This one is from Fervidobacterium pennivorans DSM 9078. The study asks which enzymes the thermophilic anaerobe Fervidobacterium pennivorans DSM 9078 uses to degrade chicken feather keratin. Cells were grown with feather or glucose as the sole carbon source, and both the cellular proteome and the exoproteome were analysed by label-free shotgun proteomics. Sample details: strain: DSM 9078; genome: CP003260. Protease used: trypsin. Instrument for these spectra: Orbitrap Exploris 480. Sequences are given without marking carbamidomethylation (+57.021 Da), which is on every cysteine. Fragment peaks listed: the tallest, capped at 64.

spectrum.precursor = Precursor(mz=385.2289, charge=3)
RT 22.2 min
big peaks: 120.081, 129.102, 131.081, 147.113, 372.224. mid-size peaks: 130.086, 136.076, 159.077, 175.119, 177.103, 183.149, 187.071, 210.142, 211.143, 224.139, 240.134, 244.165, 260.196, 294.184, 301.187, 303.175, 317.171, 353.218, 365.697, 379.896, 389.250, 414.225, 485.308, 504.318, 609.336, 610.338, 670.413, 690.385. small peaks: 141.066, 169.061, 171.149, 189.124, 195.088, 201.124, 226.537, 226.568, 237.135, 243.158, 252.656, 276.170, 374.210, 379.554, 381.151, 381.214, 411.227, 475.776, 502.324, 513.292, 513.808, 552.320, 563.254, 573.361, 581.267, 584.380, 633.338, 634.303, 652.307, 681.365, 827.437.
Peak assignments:
- imm(F), 120.081
- y1-H2O, 129.102
- y1-NH3, 130.086
- y1, 147.113
- b2-NH3, 211.143
- b4-NH3++, 224.139
- y2-H2O, 276.170
- y2, 294.184
- b6-NH3++, 317.171
- b7-NH3++, 365.697
- b7++, 374.210
- precursor-NH3+++, 379.554
- y7++, 414.225
- y4, 504.318
- y9++, 513.292
- b6-NH3, 633.338
- y6, 690.385
- y7, 827.437
Assignment: KVVHGEPLFK, almost certain, 99%
Mods: none; Formula: C55H88N14O13; Calculated mass: 1152.6655 Da; Explained intensity: 38%; Bonds covered: 7 of 9; Protein: Methionine--tRNA ligase (metG, H9UC66); Measured neutral mass: 1152.665 Da; Order taken from the database: G5-E6
Another precursor seems to contribute: EGVIAGPK, 2+, precursor 385.72. Ions: b2 187.071, y2 244.165, y3 301.187, y4 372.224, y5 485.308, y6 584.380